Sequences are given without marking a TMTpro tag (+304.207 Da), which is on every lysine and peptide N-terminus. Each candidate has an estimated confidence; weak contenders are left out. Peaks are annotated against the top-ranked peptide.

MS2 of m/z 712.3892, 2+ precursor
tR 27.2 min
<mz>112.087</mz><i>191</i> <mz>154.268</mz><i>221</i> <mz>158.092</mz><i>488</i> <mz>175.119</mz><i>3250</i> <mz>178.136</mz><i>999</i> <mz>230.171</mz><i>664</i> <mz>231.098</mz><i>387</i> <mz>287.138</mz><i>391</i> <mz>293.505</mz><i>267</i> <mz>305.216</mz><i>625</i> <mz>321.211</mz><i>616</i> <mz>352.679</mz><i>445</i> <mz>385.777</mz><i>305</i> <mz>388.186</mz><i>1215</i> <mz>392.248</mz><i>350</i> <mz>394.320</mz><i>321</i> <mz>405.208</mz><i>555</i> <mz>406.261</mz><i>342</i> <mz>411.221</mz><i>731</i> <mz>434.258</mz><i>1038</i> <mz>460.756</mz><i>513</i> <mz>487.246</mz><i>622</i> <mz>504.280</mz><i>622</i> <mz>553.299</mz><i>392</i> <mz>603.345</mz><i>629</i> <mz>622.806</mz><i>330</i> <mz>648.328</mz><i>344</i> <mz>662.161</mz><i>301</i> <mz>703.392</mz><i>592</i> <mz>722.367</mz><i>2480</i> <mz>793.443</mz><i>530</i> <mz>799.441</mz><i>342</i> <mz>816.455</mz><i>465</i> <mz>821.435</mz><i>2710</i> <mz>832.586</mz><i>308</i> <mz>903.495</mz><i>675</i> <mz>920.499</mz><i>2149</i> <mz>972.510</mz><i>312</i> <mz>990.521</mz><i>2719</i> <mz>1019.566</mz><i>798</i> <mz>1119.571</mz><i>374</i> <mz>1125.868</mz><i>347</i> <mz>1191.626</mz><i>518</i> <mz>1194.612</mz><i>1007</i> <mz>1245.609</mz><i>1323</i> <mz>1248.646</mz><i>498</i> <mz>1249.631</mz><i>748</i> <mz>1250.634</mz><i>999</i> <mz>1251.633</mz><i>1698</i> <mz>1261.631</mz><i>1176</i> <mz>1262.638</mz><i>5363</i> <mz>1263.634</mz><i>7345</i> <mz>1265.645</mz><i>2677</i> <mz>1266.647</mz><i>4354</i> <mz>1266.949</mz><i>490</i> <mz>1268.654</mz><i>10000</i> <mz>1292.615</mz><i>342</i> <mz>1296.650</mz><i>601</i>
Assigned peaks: 112.087 imm(R-NH3), 158.092 y1-NH3, 175.119 y1, 287.138 y2-NH3, 305.216 tag ion, 388.186 y3-NH3, 405.208 y3, 406.261 a1, 434.258 b1, 487.246 y4-NH3, 504.280 y4, 603.345 y5, 703.392 prec-H2O 2+, 722.367 b4, 799.441 y7-NH3, 816.455 y7, 821.435 b5, 903.495 y8, 920.499 b6, 972.510 y9-H2O, 990.521 y9, 1019.566 b7
Potential peptides:
1. ESSNVVVTER (confident, 99%)
Calculated monoisotopic mass: 1422.7639 Da
Share of listed intensity explained: 33%
Species: Homo sapiens

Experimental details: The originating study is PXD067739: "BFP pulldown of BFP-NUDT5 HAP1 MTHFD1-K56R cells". organism=Homo sapiens. Sample conditions: strain: HAP1; material: cells; genotype: MTHFD1 K56R; extract: BFP pulldown. Proteins were cut into peptides with trypsin. MS instrument: Orbitrap Fusion Lumos | fragmentation: HCD.